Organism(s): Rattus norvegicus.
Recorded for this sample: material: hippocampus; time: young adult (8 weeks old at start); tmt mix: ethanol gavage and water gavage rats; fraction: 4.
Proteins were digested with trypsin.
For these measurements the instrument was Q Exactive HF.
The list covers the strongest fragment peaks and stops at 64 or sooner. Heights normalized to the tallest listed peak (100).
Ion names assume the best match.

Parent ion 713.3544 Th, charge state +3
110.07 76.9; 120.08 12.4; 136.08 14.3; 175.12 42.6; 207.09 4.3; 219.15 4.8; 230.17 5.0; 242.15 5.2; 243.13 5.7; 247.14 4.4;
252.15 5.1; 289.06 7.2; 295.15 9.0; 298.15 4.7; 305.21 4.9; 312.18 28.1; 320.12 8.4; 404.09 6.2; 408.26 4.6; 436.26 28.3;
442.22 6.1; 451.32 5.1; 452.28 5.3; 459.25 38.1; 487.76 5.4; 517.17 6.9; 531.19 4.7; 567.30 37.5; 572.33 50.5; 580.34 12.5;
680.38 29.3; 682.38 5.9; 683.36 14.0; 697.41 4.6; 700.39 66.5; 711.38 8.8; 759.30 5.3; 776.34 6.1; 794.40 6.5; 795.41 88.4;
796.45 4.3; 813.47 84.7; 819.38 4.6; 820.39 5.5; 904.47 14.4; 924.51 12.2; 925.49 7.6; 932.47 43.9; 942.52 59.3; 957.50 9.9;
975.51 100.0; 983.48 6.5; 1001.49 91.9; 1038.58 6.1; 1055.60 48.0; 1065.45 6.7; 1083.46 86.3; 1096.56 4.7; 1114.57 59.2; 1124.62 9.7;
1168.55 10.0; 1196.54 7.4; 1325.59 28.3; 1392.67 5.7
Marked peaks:
- 110.07: imm(H)
- 120.08: imm(F)
- 175.12: y1
- 242.15: internal LQ
- 243.13: internal LE
- 289.06: internal HC[Trioxidation]
- 295.15: y2-NH3
- 305.21: tag ion
- 312.18: y2
- 404.09: internal DHC[Trioxidation]
- 408.26: a1
- 436.26: b1
- 442.22: y3-NH3
- 459.25: y3
- 517.17: internal LDHC[Trioxidation]
- 531.19: internal HC[Trioxidation]LE
- 567.30: b2
- 572.33: y4
- 680.38: b3
- 683.36: y5-NH3
- 700.39: y5
- 795.41: b4
- 796.45: y6-NH3
- 813.47: y6
- 904.47: a5
- 924.51: y7-H2O
- 925.49: y7-NH3
- 932.47: b5
- 942.52: y7
- 1038.58: y8-NH3
- 1055.60: y8
- 1065.45: b6-H2O
- 1083.46: b6
- 1168.55: a7
- 1196.54: b7
- 1325.59: b8
Ranking:
* [TMTpro]-MMLDHC[Trioxidation]LELQLFHR | 0.90
Formula: C86[13C]7H149N23[15N]2O26S3
Theoretical neutral mass: 2137.0443 Da
Precursor error: -1.4 ppm
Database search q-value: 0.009
Neutral mass: 2137.041 Da